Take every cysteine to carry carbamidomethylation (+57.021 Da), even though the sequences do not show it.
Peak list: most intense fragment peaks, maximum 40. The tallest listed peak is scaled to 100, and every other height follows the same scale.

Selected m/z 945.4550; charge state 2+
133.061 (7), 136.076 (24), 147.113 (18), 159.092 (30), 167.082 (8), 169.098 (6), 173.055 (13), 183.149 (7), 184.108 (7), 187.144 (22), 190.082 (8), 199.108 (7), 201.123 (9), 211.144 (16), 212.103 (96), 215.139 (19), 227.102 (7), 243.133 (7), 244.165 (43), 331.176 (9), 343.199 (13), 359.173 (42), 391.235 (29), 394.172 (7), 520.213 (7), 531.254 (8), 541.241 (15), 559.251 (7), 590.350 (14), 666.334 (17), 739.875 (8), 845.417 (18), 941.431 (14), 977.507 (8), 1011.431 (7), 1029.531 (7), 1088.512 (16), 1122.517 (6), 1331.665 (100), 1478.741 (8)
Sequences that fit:
1. EAPNFPEQTGEWIFPK 90%
PTMs: none; Precursor error: -2.2 ppm; Intensity explained: 67%; Backbone bonds with an ion: 7 of 15; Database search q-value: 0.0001; From protein: Uncharacterized protein (GL50803_00113662, D3KI05); Residues: 180-195; Species: Giardia intestinalis; Order not fixed by the main ion series: E1-A2, P3-N4, P6-Q8, T9-I13
Peaks accounted for:
147.113 y1
244.165 y2
391.235 y3
977.507 y8
1331.665 y11
666.334 y11²⁺
1478.741 y12
739.875 y12²⁺
845.417 y14²⁺
559.251 b5
394.172 b4-H2O
541.241 b5-H2O
531.254 a5
169.098 internal-AP
184.108 internal-PN-CO
199.108 internal-PE-CO
212.103 internal-PN
227.102 internal-PE
359.173 internal-PNF
159.092 imm W

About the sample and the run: The sample material stems from Giardia lamblia ATCC 50803. Experimental condition: material: trophozoite cells; medium: TYI-S-33; strain: WB-C6; genotype: parental, metronidazole sensitive. Digest: trypsin. Data were collected with HCD fragmentation on Q Exactive Plus.